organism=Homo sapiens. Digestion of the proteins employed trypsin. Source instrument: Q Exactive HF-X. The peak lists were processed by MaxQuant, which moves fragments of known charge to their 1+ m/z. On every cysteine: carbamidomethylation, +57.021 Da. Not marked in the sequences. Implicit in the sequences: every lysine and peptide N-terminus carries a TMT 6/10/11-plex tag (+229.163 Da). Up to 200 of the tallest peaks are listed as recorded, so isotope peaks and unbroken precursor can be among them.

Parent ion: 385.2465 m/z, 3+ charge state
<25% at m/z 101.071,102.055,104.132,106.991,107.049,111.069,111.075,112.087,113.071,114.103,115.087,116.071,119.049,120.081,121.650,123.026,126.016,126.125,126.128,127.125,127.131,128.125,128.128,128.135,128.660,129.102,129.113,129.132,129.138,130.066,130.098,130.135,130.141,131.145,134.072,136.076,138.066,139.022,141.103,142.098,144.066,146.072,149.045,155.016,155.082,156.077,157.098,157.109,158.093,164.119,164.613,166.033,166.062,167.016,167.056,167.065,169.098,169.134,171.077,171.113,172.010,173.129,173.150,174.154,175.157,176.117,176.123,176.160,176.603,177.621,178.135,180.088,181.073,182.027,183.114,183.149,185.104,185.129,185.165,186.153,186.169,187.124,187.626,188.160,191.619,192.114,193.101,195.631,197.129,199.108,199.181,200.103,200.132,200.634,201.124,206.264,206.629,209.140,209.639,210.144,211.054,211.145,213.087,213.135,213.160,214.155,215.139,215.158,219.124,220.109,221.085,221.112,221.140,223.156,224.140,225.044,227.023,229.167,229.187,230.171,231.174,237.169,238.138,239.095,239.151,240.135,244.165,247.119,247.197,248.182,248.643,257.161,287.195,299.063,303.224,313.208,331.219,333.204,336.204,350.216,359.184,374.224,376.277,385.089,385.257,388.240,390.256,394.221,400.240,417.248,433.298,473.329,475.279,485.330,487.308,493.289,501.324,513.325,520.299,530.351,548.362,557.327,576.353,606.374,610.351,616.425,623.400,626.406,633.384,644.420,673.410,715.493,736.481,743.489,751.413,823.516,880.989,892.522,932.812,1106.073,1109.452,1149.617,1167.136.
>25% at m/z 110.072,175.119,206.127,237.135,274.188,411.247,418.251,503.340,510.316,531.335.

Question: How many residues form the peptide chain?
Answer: Number of residues: 8.

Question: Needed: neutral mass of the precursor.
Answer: Mass (neutral) 1152.718 Da, computed as (m/z − 1.00728) × 3.

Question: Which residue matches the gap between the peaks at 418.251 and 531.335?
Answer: It works out to 113.084, which fits leucine or isoleucine (L/I) (residue mass 113.084).

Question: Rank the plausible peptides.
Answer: TSLIVHVR
Confidence: 99%
Close rivals: n/a

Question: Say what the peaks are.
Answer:
110.072 imm H
111.075 imm H iso1
112.087 imm R-NH3
126.125 reporter ion
126.128 reporter ion
127.125 reporter ion
127.131 reporter ion
128.125 reporter ion
128.128 reporter ion
128.135 reporter ion
129.113 imm R
129.132 reporter ion
129.138 reporter ion
130.135 reporter ion
130.141 reporter ion
131.145 reporter ion
157.109 y1-H2O
158.093 y1-NH3
173.129 int. SL-CO
175.119 y1
176.123 y1 iso1
183.114 int. SL-H2O
185.165 int. IV-CO
186.169 int. IV-CO iso1
201.124 int. SL
206.127 y3++
206.629 y3++ iso1
209.140 int. VH-CO
210.144 int. VH-CO iso1
211.145 int. VH-CO iso2
213.160 int. IV
230.171 cleaved tag
231.174 cleaved tag iso1
237.135 int. VH
238.138 int. VH iso1
257.161 y2-NH3
274.188 y2
303.224 a1
331.219 b1
336.204 int. VHV
390.256 a2
394.221 y3-NH3
400.240 b2-H2O
411.247 y3
418.251 b2
493.289 y4-NH3
503.340 a3
510.316 y4
513.325 b3-H2O
531.335 b3
606.374 y5-NH3
616.425 a4
623.400 y5
626.406 b4-H2O
644.420 b4
715.493 a5
736.481 y6
743.489 b5
823.516 y7

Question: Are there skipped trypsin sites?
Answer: Count: 0.